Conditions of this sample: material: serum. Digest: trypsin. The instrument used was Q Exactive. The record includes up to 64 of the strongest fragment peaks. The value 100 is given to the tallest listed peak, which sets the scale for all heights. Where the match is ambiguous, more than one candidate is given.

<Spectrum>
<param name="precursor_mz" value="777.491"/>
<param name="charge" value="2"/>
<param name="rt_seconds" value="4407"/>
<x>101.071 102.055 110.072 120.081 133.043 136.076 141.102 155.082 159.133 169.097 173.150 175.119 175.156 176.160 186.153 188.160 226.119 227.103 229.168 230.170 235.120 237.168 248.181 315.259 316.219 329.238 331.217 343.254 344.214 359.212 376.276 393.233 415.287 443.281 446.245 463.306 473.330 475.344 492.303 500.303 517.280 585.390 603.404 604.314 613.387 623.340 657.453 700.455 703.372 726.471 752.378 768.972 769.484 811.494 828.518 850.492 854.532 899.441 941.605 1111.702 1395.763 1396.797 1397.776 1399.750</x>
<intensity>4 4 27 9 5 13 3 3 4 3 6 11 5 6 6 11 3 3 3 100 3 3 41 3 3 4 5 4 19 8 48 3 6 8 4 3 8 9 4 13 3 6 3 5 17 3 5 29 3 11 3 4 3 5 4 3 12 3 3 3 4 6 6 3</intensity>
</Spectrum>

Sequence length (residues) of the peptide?
11 residues long.

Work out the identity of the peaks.
  230.170 whole tag
  376.276 y(1)
  700.455 y(5)
  344.214 b(1)
  613.387 b(4)
  500.303 b(3)
  854.532 b(6)
  726.471 b(5)
  475.344 y(2)
  443.281 b(2)
  585.390 y(4)-H2O
  415.287 a(2)
  811.494 y(6)-NH3
  828.518 y(6)
  101.071 imm Q
  768.972 p-NH3++
  941.605 y(7)
  316.219 a(1)
  226.119 int PGA
  1111.702 y(9)
  603.404 y(4)

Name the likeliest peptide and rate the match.
1. [+229.1629]-NVGLIQPGAVK[+229.1629] (prob. 99%)

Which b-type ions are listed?
b1, b2, b3, b4, b5 and b6.